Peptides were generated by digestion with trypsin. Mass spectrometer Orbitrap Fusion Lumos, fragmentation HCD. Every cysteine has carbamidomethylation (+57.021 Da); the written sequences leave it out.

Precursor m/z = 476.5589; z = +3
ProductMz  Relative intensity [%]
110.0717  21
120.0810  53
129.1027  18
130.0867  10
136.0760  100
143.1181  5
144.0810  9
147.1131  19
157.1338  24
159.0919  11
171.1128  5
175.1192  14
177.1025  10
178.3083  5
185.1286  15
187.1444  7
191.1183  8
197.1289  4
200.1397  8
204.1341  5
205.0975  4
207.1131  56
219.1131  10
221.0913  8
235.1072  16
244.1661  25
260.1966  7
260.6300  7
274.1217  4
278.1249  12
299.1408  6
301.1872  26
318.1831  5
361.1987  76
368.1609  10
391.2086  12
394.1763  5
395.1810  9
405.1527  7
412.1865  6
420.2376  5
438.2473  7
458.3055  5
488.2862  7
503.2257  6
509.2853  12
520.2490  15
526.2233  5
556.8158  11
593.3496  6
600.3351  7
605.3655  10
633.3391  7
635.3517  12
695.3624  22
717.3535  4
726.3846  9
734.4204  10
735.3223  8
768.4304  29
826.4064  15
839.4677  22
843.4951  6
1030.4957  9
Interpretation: AYYGFMWAHPGK
P(correct): 0.99
Not ruled out: n/a
Modified residues: none | Error: +3.9 ppm | Explained intensity: 50% | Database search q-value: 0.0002 | Measured neutral mass: 1426.655 Da
Marked peaks: 147.1131: y1, 204.1341: y2, 301.1872: y3, 438.2473: y4, 509.2853: y5, 695.3624: y6, 826.4064: y7, 1030.4957: y9, 235.1072: b2, 129.1027: y1-H2O, 130.0867: y1-NH3, 420.2376: y4-H2O, 207.1131: a2, 177.1025: internal GF-CO, 205.0975: internal GF, 221.0913: internal YG, 368.1609: internal YGF, 395.1810: internal WAH, 526.2233: internal MWAH, 110.0717: imm(H), 120.0810: imm(F), 136.0760: imm(Y), 159.0919: imm(W)